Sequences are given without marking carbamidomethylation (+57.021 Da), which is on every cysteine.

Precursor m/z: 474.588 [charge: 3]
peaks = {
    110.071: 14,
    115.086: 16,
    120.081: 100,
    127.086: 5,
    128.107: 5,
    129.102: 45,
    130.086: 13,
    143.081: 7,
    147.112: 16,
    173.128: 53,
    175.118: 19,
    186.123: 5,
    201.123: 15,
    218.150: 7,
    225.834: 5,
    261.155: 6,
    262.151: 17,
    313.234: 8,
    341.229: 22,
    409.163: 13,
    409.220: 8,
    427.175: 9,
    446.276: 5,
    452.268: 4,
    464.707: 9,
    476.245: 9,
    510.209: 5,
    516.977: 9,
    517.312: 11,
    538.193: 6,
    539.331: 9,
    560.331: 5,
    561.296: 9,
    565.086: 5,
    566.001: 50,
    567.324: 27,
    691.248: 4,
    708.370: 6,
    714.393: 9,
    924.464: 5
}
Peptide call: RALPEFFN(+0.98)GKNK
Estimated confidence: 98%
Other contenders: n/a
Elemental formula: C65H100N18O18
Monoisotopic mass: 1420.7463 Da
Bond coverage: 7 of 11
Measured neutral mass: 1420.742 Da
Order taken from the database: R1-L3, P4-E5, G9-K10
Identified fragments: y1 147.11, y2 261.16, y4 446.28, y5 561.30, y6 708.37, b3 341.23, b5 567.32, b6 714.39, y1-H2O 129.10, y1-NH3 130.09, a3 313.23, a5 539.33, imm F 120.08

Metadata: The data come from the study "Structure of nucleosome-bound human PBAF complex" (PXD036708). organism=Homo sapiens. Conditions of this sample: strain: Expi293F; material: purified recombinant PBAF complex bound to acetylated nucleosome; treatment: DSS cross-linking with ADP-BeF3. The digesting enzyme was trypsin. MS instrument: Q Exactive | fragmentation: HCD.